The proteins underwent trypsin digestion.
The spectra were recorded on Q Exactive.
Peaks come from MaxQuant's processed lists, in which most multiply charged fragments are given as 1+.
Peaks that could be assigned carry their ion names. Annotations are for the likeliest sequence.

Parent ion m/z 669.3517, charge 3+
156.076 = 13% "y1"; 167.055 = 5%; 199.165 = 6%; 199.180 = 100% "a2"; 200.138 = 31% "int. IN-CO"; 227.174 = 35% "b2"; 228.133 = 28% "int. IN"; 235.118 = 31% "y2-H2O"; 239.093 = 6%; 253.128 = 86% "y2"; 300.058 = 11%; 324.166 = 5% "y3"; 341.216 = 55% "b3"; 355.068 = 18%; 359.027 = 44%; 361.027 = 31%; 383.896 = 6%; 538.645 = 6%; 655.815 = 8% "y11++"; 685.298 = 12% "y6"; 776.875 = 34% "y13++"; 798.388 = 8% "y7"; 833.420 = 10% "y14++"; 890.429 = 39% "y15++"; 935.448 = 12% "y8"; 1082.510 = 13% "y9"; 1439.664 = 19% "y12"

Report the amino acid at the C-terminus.
H = histidine.

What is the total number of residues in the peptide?
17 amino acid residues.

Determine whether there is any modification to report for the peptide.
No modification to report.

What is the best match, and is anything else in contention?
LINLLEEVFHLMETAPH
How sure: 0.99
Close rivals: n/a

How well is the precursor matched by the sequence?
The m/z calculates to 669.3520, so the error is -0.5 ppm.

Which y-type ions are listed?
y1, y2, y3, y6, y7, y8, y9, y11, y12, y13, y14 and y15.

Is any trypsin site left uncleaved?
Zero.